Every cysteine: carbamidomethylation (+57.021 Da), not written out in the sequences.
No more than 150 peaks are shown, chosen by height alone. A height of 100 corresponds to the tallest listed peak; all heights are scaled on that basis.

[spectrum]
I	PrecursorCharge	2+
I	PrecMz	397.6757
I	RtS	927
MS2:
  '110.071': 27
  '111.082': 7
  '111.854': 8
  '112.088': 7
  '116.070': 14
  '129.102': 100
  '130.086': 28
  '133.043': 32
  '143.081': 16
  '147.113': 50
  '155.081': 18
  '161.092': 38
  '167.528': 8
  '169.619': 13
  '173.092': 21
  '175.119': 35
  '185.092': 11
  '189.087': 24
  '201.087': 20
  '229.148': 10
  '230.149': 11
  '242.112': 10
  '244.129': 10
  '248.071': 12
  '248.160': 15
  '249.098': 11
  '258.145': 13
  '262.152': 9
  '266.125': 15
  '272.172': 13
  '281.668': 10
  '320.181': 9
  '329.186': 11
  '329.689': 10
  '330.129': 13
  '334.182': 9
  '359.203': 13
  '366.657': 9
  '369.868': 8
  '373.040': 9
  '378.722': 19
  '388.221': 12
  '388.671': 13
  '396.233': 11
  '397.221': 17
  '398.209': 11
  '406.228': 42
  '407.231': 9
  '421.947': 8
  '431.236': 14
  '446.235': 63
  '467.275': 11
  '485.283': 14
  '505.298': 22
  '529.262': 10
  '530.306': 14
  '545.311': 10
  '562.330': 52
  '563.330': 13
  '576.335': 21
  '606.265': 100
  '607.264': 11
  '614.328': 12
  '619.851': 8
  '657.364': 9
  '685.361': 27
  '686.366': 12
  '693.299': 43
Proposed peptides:
  TSCSSPR	99%
Modified residues: only the fixed ones
Molecular formula: C29H51N11O13S
Bonds covered: 6 of 6
Peak annotations: [(175.119, "y1"), (272.172, "y2"), (359.203, "y3"), (446.235, "y4"), (606.265, "y5"), (693.299, "y6"), (189.087, "b2"), (161.092, "a2"), (388.671, "parent-H2O++"), (112.088, "Imm-R-NH3"), (133.043, "Imm-C(cam)"), (607.264, "y5 isotope")]

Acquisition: Sample conditions: organism: Brassica napus; material: rapeseed protein isolate; extract: alkaline extraction, acid precipitation, soluble at pH 7.2, ultrafiltration 3 kDa. Enzyme used for proteolysis: trypsin. Fragment spectra were generated by HCD and measured on Orbitrap Exploris 480.